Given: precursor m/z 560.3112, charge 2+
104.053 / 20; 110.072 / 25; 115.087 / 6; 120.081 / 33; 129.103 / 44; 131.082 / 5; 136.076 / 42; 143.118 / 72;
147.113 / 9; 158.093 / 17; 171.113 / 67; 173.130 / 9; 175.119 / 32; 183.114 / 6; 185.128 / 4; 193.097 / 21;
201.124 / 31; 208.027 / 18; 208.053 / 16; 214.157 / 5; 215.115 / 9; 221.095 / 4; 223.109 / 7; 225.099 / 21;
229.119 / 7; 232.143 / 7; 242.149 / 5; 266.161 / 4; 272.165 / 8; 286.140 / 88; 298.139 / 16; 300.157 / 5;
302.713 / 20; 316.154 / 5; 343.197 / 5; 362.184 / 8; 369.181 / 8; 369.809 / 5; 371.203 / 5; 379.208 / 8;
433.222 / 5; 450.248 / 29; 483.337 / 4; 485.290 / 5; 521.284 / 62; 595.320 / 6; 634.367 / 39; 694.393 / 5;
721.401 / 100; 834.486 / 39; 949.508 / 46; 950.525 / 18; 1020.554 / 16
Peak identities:
- 120.081: immonium F
- 143.118: a2
- 158.093: y1-NH3
- 171.113: b2
- 173.130: internal-LS-CO
- 175.119: y1
- 183.114: internal-LS-H2O
- 185.128: internal-LA
- 201.124: internal-LS
- 215.115: y2-NH3
- 229.119: internal-DL
- 232.143: y2
- 286.140: b3
- 300.157: internal-ADL
- 343.197: internal-SLAA
- 362.184: y3-NH3
- 379.208: y3
- 433.222: y4-NH3
- 450.248: y4
- 521.284: y5
- 634.367: y6
- 721.401: y7
- 834.486: y8
- 949.508: y9
- 1020.554: y10
Sequence: VADLSLAAFGR
Reliability: 99%
Formula: C50H82N14O15; Monoisotopic mass: 1118.6084 Da; Precursor error: -0.5 ppm; Matched intensity: 68%; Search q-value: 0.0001; Taxon: Neurospora crassa; Neutral mass: 1118.608 Da

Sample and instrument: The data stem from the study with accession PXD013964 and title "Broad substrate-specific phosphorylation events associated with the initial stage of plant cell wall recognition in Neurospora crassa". Sample source (organism): Neurospora crassa. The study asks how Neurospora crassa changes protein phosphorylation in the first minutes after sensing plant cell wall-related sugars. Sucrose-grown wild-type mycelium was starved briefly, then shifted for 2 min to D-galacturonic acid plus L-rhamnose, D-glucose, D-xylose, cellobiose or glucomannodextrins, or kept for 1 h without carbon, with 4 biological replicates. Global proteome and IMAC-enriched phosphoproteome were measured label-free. Digest: trypsin. The mass spectrometer was Q Exactive.